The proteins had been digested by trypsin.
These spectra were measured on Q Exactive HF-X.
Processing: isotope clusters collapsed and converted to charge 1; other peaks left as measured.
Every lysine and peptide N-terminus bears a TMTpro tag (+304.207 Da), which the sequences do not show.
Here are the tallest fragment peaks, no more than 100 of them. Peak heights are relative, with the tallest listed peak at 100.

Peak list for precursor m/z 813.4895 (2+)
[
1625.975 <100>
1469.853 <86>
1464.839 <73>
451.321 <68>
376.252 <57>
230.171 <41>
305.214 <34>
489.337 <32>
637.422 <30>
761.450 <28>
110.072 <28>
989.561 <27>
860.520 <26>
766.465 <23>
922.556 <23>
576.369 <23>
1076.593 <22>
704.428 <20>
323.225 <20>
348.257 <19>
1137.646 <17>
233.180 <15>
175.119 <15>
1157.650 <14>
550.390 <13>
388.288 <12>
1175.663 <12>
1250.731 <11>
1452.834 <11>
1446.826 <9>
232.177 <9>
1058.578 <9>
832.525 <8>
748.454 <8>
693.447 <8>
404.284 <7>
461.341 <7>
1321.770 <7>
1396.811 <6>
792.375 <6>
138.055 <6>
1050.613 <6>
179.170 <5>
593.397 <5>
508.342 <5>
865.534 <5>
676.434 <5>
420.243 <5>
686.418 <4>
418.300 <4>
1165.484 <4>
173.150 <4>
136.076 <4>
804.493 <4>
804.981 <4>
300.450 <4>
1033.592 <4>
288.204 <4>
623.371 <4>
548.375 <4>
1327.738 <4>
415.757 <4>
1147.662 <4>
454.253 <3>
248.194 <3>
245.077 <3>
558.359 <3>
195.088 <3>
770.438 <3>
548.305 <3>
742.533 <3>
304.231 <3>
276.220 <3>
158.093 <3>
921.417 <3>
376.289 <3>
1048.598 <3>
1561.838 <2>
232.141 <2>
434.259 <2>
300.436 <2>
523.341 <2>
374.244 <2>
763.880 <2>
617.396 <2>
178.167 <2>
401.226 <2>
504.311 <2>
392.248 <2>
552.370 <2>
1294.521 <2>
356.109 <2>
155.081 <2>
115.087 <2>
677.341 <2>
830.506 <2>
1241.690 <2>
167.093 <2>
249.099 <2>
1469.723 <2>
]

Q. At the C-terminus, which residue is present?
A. Lysine, written K.

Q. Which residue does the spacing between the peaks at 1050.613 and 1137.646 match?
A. The interval measures 87.033 and matches serine (S), residue mass 87.032.

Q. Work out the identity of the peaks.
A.
- 451.321: y1 +K
- 550.390: y2 +V
- 637.422: y3 +S
- 766.465: y4 +E
- 865.534: y5 +V
- 922.556: y6 +G
- 1050.613: y7 +Q
- 1137.646: y8 +S
- 1250.731: y9 +L
- 376.252: b1 +A
- 489.337: b2 +L
- 576.369: b3 +S
- 704.428: b4 +Q
- 761.450: b5 +G
- 860.520: b6 +V
- 989.561: b7 +E
- 1076.593: b8 +S
- 1175.663: b9 +V
- 748.454: y4-H2O
- 1033.592: y7-NH3
- 558.359: b3-H2O
- 686.418: b4-H2O
- 1058.578: b8-H2O
- 1157.650: b9-H2O
- 348.257: a1
- 461.341: a2
- 548.375: a3
- 676.434: a4
- 832.525: a6
- 1048.598: a8
- 1147.662: a9
- 804.493: p-H2O(2+)
- 804.981: p-NH3(2+)
- 1625.975: p
- 305.214: cleaved tag

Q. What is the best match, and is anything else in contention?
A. ALSQGVESVK
Certainty: very high, 99%

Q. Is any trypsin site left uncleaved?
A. None were missed.

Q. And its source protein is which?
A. Mitochondrial import inner membrane translocase subunit TIM44 (TIMM44, O43615), residues 178 to 187.

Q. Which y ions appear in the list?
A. y1, y2, y3, y4, y5, y6, y7, y8 and y9.

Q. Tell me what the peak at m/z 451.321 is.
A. Peak at m/z 451.321, assigned y1: the last residue (K), charge 1+.